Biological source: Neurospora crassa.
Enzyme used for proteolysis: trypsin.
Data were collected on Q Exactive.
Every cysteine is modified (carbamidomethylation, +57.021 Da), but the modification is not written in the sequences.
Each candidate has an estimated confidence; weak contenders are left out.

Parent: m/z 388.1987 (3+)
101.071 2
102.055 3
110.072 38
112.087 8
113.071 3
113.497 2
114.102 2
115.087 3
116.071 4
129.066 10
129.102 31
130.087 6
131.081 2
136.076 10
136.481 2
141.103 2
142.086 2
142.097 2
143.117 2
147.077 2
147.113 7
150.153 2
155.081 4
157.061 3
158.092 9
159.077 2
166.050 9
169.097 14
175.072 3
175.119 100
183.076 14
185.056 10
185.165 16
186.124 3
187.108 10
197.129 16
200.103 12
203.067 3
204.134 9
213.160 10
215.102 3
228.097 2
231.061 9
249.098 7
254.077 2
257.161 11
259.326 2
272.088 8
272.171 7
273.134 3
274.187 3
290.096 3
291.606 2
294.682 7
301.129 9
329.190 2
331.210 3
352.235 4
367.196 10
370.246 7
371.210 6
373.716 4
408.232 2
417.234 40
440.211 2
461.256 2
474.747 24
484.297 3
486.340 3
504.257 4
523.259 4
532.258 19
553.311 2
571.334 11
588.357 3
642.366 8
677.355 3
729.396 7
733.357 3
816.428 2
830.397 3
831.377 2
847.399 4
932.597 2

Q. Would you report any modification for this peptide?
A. None to report.

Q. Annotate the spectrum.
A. 175.119 is y1, 588.357 is y5, 294.682 is y5^2+, 373.716 is y7^2+, 417.234 is y8^2+, 474.747 is y9^2+, 532.258 is y10^2+, 215.102 is b2, 158.092 is y1-17, 371.210 is y3-17, 484.297 is y4-17, 571.334 is y5-17, 642.366 is y6-17, 729.396 is y7-17, 816.428 is y8-17, 408.232 is y8-18^2+, 523.259 is y10-18^2+, 187.108 is a2, 272.088 is int DSS-18, 290.096 is int DSS, 112.087 is immonium R-17

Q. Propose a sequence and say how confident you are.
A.
  VDDSSASIGRR (99%)

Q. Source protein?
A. glycine--tRNA ligase (NCU00405, Q7RYQ5), residues 643 to 653.

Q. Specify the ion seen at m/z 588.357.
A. Ion: y5. m/z: 588.357. Corresponds to the last 5 residues (SIGRR), charge 1+.

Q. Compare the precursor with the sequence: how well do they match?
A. Compared with the calculated m/z (388.1985), the error amounts to +0.4 ppm.